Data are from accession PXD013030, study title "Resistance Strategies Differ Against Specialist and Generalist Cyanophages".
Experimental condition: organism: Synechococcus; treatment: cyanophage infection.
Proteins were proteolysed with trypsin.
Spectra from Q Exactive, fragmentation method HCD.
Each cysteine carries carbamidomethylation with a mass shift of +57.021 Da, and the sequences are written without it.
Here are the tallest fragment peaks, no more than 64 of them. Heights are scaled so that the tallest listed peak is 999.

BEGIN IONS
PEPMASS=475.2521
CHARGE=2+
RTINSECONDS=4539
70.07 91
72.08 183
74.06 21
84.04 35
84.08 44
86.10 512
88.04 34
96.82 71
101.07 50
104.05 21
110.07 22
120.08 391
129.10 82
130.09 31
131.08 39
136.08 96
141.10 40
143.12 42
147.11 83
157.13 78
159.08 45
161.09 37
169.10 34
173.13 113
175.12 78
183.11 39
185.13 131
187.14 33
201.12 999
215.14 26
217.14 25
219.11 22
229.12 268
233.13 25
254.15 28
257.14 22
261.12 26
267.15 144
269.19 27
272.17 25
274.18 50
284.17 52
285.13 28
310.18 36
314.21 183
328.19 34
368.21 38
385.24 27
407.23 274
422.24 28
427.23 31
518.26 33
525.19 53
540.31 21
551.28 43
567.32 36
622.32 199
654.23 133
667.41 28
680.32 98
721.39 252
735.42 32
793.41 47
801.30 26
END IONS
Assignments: 147.11 y1, 310.18 y2, 407.23 y3, 622.32 y5, 721.39 y6, 229.12 b2, 328.19 b3, 129.10 y1-H2O, 130.09 y1-NH3, 518.26 y4-NH3, 88.04 a1, 201.12 a2, 233.13 PY-CO internal, 261.12 PY internal, 70.07 P immonium, 72.08 V immonium, 84.04 Q-NH3 immonium, 84.08 K-NH3 immonium, 86.10 L/I immonium, 101.07 Q immonium, 136.08 Y immonium
Possible identities:
- DLVSQPYK (95%)
Mass error: -2.1 ppm
Explained intensity: 57%
Bonds covered: 5 of 7
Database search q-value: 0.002
Precursor neutral mass: 948.490 Da